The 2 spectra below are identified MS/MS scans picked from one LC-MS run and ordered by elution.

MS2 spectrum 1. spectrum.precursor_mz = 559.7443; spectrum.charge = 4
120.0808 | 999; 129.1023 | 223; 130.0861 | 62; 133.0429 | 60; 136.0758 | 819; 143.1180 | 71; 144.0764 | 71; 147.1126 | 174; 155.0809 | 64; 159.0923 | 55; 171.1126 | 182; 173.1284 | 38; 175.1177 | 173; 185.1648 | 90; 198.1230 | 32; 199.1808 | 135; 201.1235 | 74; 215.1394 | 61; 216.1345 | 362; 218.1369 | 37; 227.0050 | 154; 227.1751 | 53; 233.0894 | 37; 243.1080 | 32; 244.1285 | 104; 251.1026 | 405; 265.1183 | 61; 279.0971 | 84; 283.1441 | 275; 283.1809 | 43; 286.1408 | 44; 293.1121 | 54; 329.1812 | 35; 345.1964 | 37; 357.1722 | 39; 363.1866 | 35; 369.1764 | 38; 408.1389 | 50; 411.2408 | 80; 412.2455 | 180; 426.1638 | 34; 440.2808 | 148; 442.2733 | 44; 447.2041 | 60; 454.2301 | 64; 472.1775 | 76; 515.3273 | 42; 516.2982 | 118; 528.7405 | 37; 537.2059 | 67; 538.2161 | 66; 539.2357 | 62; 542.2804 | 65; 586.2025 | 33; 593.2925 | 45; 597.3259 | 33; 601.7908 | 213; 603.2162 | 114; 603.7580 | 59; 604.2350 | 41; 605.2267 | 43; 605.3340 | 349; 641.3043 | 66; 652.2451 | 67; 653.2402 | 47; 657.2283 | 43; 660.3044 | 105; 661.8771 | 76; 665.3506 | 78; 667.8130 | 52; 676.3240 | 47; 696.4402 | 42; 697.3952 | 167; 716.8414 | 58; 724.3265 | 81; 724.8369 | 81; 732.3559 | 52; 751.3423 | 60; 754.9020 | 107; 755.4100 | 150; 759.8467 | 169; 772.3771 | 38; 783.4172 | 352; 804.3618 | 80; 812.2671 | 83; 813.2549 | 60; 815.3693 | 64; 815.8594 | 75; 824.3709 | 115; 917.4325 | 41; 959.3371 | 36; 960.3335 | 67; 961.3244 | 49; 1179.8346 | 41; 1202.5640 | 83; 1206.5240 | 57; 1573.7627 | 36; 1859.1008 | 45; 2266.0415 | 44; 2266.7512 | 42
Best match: FYDYEANMPDRWGHSGYK (90%)
Cleavages seen: 8 of 17; From protein: Uncharacterized protein NKAPD1 (NKAPD1, Q6ZUT1); Organism: Homo sapiens; Order not shown by the fragments: F1-D3, N7-M8, D10-H14, S15-Y17
Fragment assignments: 120.0808 immonium F | 129.1023 y1-H2O | 130.0861 y1-NH3 | 136.0758 immonium Y | 147.1126 y1 | 159.0923 immonium W | 283.1441 a2 | 369.1764 y9+++ | 408.1389 int DYE | 426.1638 b3 | 454.2301 y4 | 601.7908 y10++ | 724.3265 y12++ | 751.3423 y13-NH3++ | 759.8467 y13++ | 815.3693 y14-H2O++ | 815.8594 y14-NH3++ | 824.3709 y14++ | 1202.5640 y10

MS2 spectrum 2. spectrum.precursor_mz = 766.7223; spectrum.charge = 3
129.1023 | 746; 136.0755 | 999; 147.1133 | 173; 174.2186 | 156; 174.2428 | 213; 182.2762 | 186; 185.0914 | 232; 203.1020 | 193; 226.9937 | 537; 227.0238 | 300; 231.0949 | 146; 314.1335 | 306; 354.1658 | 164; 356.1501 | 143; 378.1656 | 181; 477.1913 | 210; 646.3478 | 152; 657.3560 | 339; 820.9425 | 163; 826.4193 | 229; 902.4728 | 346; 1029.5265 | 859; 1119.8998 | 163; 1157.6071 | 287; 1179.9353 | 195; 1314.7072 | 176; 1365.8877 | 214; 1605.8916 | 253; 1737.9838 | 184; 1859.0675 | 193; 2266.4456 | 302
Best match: ETTYYDVLGVKPNATQEELK (90%)
Cleavages seen: 8 of 19; From protein: DnaJ homolog subfamily A member 1 (DNAJA1, P31689); Organism: Homo sapiens; Order not shown by the fragments: E1-T2, T3-Y4, D6-L8, G9-V10, P12-T15, Q16-L19
Fragment assignments: 129.1023 y1-H2O | 136.0755 immonium Y | 147.1133 y1 | 203.1020 a2 | 231.0949 b2 | 314.1335 b3-H2O | 378.1656 int YDV | 477.1913 b4-H2O | 646.3478 y5 | 657.3560 y12++ | 820.9425 y15++ | 902.4728 y16++ | 1029.5265 y9 | 1157.6071 y10

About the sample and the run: Sample source (organism): Homo sapiens. Protein cleavage by trypsin. Note that the data were acquired on Orbitrap Exploris 480 with HCD fragmentation.